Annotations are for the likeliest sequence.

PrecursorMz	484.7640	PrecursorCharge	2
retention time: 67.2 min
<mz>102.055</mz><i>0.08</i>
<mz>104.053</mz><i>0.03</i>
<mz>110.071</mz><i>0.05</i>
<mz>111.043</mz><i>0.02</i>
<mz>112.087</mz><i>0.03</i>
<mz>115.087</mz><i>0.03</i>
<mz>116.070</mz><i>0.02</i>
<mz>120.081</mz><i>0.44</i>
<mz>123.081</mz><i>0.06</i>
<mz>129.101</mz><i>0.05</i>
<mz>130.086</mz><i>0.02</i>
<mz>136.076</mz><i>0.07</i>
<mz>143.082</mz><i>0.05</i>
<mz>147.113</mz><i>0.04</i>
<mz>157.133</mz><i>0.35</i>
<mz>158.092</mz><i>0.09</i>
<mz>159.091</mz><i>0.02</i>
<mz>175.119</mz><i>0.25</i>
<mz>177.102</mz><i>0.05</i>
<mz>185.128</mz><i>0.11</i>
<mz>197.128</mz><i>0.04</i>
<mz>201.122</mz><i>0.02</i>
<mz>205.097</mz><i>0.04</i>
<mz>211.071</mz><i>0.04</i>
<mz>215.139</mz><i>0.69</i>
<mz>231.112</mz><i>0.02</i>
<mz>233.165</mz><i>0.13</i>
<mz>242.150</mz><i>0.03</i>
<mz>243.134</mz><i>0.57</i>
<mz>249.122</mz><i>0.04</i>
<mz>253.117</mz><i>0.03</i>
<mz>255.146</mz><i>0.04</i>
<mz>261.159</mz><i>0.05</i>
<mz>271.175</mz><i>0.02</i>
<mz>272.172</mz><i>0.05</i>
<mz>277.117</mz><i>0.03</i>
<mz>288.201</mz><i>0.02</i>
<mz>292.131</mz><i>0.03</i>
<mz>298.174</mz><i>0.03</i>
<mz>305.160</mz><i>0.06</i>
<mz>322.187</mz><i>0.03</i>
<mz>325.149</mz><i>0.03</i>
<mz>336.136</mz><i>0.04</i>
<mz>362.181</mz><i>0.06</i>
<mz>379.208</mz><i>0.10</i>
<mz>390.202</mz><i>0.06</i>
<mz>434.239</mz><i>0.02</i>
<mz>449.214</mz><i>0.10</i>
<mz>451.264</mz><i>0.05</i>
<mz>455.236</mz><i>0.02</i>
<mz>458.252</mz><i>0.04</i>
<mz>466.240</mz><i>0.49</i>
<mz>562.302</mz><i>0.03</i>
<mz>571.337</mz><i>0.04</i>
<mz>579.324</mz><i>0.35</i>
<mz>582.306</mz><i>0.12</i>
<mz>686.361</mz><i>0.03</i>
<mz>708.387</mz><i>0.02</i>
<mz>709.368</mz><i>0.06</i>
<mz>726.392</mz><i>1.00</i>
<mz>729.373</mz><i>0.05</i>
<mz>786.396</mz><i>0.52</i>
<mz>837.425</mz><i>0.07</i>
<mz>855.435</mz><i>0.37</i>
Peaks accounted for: 175.119 -> y1; 322.187 -> y2; 379.208 -> y3; 466.240 -> y4; 579.324 -> y5; 726.392 -> y6; 855.435 -> y7; 243.134 -> b2; 390.202 -> b3; 158.092 -> y1-NH3; 305.160 -> y2-NH3; 362.181 -> y3-NH3; 449.214 -> y4-NH3; 562.302 -> y5-NH3; 708.387 -> y6-H2O; 709.368 -> y6-NH3; 837.425 -> y7-H2O; 215.139 -> a2; 177.102 -> int GF-CO; 201.122 -> int LS; 205.097 -> int GF; 233.165 -> int FL-CO; 249.122 -> int EF-CO; 261.159 -> int FL; 277.117 -> int EF; 292.131 -> int SGF; 102.055 -> imm. E; 112.087 -> imm. R-NH3; 120.081 -> imm. F
Candidate: IEFLSGFR [0.99]
Formula: C46H69N11O12 | Calculated mass: 967.5127 Da | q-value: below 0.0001 | Residues the ladder does not order: none

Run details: Biological source: Drosophila melanogaster. Digestion enzyme: trypsin. Acquisition: HCD on Q Exactive.